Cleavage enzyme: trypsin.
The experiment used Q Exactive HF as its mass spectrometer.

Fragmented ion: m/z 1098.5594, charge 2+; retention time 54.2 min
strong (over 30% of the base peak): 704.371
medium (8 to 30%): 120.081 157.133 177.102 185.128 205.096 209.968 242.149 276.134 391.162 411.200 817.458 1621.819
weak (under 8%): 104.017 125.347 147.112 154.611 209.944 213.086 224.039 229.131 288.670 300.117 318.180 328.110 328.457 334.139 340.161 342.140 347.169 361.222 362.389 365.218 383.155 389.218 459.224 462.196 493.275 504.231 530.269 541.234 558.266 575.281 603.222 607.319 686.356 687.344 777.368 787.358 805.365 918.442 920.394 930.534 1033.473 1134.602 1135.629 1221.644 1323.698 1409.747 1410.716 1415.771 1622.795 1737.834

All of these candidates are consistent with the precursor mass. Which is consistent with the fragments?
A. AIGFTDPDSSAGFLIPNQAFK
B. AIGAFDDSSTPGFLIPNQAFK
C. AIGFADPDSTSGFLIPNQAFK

AIGFADPDSTSGFLIPNQAFK, choice C. b and y ions that find a matching peak: 10 for A, 11 for B and 14 for C.

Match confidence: very likely
Peak annotations:
| m/z | ion |
|---|---|
| 120.081 | immonium F |
| 147.112 | y1 |
| 157.133 | a2 |
| 177.102 | int(GF-CO) |
| 185.128 | b2 |
| 205.096 | int(GF) |
| 213.086 | int(DP) |
| 242.149 | b3 |
| 276.134 | int(GFA) |
| 300.117 | int(PDS) |
| 318.180 | int(IGF) |
| 328.110 | int(DPD) |
| 334.139 | int(FAD) |
| 340.161 | int(PNQ) |
| 347.169 | int(QAF) |
| 361.222 | a4 |
| 365.218 | y3 |
| 389.218 | b4 |
| 391.162 | int(GFAD) |
| 411.200 | int(PNQA) |
| 493.275 | y4 |
| 558.266 | int(PNQAF) |
| 575.281 | b6 |
| 607.319 | y5 |
| 687.344 | y6-NH3 |
| 704.371 | y6 |
| 787.358 | b8 |
| 817.458 | y7 |
| 930.534 | y8 |
| 1409.747 | y13 |
| 1621.819 | y15 |